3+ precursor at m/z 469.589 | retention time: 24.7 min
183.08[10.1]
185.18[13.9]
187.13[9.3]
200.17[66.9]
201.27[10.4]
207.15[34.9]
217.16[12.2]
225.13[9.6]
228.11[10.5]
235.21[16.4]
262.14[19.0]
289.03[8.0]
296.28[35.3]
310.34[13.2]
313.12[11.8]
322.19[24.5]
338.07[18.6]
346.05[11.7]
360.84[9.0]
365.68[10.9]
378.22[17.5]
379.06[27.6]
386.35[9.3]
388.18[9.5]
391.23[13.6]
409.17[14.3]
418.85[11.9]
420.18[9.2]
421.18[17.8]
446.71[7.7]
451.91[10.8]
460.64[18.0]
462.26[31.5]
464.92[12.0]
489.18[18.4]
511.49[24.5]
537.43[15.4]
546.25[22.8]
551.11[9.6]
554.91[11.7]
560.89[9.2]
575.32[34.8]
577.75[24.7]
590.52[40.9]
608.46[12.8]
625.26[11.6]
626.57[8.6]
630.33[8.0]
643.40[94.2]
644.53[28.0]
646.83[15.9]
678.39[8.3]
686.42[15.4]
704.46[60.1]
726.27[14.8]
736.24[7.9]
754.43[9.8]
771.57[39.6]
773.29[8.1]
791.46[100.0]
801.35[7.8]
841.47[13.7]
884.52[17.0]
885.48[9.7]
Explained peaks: {"y2 +NR": 289.03, "y3 +V": 388.18, "y4 +T": 489.18, "y5 +G": 546.25, "y6 +P": 643.40, "y6^2": 322.19, "y7 +Q": 771.57, "y8 +I": 884.52, "y9^2 +H": 511.49, "y10^2 +S": 554.91, "y11^2 +A": 590.52, "y12^2 +L": 646.83, "b2 +NL": 228.11, "b5^2 +ASH": 262.14, "a2": 200.17, "y7^2 or b4": 386.35, "y6+i": 644.53, "y8+i": 885.48}
Top hit: NLASHIQPGTVNR
Reliability: high
Modifications: none
Monoisotopic mass: 1405.7426 Da
Explained intensity: 37%
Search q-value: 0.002
Protein: Transcriptional repressor p66-beta (Gatad2b, Q8VHR5)
Residues: 320-332
Taxon: Mus musculus
Termini: one end was not made by the enzyme

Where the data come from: Organism: Mus musculus. Conditions of this sample: material: oncogene-expressing (E1A, HRas G12V) mouse embryonic fibroblasts; genotype: Rnf144b knockdown (shRNA); medium: DMEM with 10% FBS. Proteins were subjected to digestion with trypsin. The spectra come from Orbitrap Eclipse, and fragmentation was by HCD. Expect fragment mass errors of up to 0.5 m/z.